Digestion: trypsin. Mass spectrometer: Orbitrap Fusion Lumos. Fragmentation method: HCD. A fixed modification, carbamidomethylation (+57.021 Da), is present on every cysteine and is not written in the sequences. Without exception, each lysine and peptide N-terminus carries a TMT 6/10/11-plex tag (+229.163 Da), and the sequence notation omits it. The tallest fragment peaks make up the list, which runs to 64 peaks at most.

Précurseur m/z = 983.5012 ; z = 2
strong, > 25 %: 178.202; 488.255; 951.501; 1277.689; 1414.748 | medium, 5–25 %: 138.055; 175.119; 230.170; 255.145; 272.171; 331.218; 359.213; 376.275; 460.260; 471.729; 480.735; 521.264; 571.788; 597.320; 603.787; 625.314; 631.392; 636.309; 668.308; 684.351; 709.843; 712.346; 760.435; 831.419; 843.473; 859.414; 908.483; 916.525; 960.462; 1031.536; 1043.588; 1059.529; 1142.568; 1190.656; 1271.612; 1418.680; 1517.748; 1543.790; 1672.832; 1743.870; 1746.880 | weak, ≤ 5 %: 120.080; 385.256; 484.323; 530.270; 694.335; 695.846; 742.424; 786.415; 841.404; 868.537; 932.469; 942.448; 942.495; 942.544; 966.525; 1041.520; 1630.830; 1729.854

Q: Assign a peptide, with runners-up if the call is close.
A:
- EEHSFTVM[Oxidation]EFVLPR 0.99

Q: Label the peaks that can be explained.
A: 120.080 immonium F, 175.119 y1, 230.170 whole tag, 255.145 y2-NH3, 272.171 y2, 331.218 a1, 359.213 b1, 385.256 y3, 460.260 a2, 484.323 y4, 488.255 b2, 521.264 b7-H2O 2+, 530.270 b7 2+, 597.320 a3, 603.787 b8 2+, 625.314 b3, 631.392 y5, 668.308 b9 2+, 684.351 a4, 694.335 b4-H2O, 712.346 b4, 742.424 y6-H2O, 760.435 y6, 831.419 a5, 841.404 b5-H2O, 843.473 y7-CH4SO, 859.414 b5, 932.469 a6, 942.448 b6-H2O, 942.544 y8-CH4SO, 951.501 precursor-CH4SO 2+, 960.462 b6, 1031.536 a7, 1041.520 b7-H2O, 1043.588 y9-CH4SO, 1059.529 b7, 1142.568 b8-CH4SO, 1190.656 y10-CH4SO, 1271.612 b9-CH4SO, 1277.689 y11-CH4SO, 1414.748 y12-CH4SO, 1418.680 b10-CH4SO, 1517.748 b11-CH4SO, 1543.790 y13-CH4SO, 1630.830 b12-CH4SO

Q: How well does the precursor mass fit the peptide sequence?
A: The calculated m/z equals 983.5007; accordingly, the error equals +0.5 ppm.

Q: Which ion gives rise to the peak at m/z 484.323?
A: m/z 484.323 is due to y4, that is, the last 4 residues (VLPR), charge 1+.

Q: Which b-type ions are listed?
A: b1, b2, b3, b4, b5, b6, b7, b8 and b9.

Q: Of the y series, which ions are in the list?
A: y1, y2, y3, y4, y5 and y6.